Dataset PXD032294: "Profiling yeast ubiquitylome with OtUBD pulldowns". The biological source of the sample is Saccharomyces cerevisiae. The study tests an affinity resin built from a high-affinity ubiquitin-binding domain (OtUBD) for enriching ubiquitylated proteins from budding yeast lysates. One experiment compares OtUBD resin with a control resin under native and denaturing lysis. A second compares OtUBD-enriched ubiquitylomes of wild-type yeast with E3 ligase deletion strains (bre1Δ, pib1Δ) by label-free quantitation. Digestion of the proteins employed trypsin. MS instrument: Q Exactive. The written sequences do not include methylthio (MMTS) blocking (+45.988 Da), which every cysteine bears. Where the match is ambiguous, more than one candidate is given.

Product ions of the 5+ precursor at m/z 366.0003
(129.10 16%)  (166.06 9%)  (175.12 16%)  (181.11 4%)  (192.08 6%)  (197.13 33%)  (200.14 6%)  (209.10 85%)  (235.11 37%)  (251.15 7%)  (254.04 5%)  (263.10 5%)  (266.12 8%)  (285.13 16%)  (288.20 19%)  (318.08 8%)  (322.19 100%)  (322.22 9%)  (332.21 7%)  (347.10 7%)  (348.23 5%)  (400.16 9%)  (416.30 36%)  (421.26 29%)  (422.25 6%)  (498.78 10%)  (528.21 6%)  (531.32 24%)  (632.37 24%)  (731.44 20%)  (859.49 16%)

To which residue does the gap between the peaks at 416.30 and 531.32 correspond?
Delta = 115.02; match: aspartate (D) (residue mass 115.03).

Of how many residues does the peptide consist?
Peptide length = 15 residues.

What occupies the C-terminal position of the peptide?
It is arginine (R).

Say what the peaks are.
322.19  b3
209.10  b2
235.11  int. FD-28
416.30  y3
421.26  b4
531.32  y4
632.37  y5
731.44  y6
288.20  y2
285.13  int. FH
859.49  y7
175.12  y1
498.78  y8^2
400.16  int. DFH
266.12  int. HQ
251.15  int. HL
200.14  y3-17^2
263.10  int. FD
181.11  a2

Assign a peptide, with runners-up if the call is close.
AHLVFDFHQVTDKLR
ID confidence: 99%